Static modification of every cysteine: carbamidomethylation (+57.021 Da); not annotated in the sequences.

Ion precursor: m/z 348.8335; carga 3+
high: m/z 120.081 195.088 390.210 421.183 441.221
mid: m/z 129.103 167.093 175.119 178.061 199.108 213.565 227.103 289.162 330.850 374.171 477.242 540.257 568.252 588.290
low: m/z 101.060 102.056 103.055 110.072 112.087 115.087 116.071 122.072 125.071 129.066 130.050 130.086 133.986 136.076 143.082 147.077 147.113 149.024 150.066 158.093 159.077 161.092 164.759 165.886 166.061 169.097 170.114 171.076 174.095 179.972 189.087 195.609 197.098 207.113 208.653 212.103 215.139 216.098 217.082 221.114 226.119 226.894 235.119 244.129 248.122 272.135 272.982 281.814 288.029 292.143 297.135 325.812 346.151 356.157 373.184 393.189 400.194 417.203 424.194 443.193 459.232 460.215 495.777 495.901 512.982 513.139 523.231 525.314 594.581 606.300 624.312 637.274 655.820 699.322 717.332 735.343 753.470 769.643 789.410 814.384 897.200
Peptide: GHPEFSTNR, probability 0.99
Modified residues: none; Chemical formula: C44H65N15O15; Bonds covered: 7 of 8; From protein: Ubiquitin carboxyl-terminal hydrolase 5 (USP5, P45974); Residues: 424-432
Fragment matches: E immonium (102.056); H immonium (110.072); R-NH3 immonium (112.087); F immonium (120.081); y1-NH3 (158.093); int. ST-CO (161.092); a2 (167.093); int. ST-H2O (171.076); y1 (175.119); int. ST (189.087); b2 (195.088); y3^2+ (195.609); int. PE-CO (199.108); int. TN (216.098); int. PE (227.103); int. HP (235.119); y2-NH3 (272.135); y2 (289.162); b3 (292.143); y3-NH3 (373.184); int. PEF (374.171); y3 (390.210); a4 (393.189); b4 (421.183); y4-H2O (459.232); y4-NH3 (460.215); y4 (477.242); a5 (540.257); b5 (568.252); y5-H2O (606.300); y5 (624.312); b6-H2O (637.274); y6-H2O (735.343)

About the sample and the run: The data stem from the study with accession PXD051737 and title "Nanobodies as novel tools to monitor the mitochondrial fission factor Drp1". organism=Homo sapiens. Experimental condition: strain: HEK293; material: cell lysate pull-down (bound fraction); extract: nanotrap immunoprecipitation. enzyme=trypsin. Instrument for these spectra: Q Exactive HF. The peak lists were processed by MaxQuant, which moves fragments of known charge to their 1+ m/z.